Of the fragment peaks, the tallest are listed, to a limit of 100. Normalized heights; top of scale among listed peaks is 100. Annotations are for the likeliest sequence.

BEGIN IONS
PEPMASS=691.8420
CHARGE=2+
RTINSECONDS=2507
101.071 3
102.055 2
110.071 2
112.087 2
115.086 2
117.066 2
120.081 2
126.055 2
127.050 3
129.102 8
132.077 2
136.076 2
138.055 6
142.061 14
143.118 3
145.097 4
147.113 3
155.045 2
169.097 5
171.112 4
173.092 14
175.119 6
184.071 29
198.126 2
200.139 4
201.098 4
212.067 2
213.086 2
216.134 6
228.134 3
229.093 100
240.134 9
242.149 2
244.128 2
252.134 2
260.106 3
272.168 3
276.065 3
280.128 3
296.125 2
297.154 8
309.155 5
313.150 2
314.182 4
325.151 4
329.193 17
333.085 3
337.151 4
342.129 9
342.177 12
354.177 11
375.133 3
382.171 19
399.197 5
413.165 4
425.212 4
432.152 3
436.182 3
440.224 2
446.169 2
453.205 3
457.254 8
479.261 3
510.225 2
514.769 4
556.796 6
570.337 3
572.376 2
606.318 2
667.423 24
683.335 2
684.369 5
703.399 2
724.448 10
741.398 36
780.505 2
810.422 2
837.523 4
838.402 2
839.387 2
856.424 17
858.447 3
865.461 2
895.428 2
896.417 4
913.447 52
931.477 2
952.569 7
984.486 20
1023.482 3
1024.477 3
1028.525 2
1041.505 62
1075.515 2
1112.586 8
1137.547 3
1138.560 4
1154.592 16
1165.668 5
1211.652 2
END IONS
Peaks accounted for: 175.119 -> y1, 272.168 -> y2, 329.193 -> y3, 856.424 -> y9, 984.486 -> y10, 1041.505 -> y11, 1154.592 -> y12, 229.093 -> b3, 342.177 -> b4, 399.197 -> b5, 1024.477 -> y11-NH3, 510.225 -> b6-NH3, 201.098 -> a3, 314.182 -> a4, 228.134 -> internal GGL, 101.071 -> imm. Q, 112.087 -> imm. R-NH3
Assignment: (+57.02)-GGGLGQGVQGDAGPR - uncertain / (+57.02)-GGGLGQGVQDGAGPR - outside chance
Observed mass: 1381.669 Da

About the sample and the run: Derived from Mus musculus. Sample details: strain: C57BL/6; material: forebrain; time: postnatal day 0; genotype: wild type; treatment: Ythdf2 antibody pull-down; extract: co-immunoprecipitation, in-gel digest. Protein digestion was performed with trypsin. Mass spectrometer Q Exactive Plus, fragmentation HCD.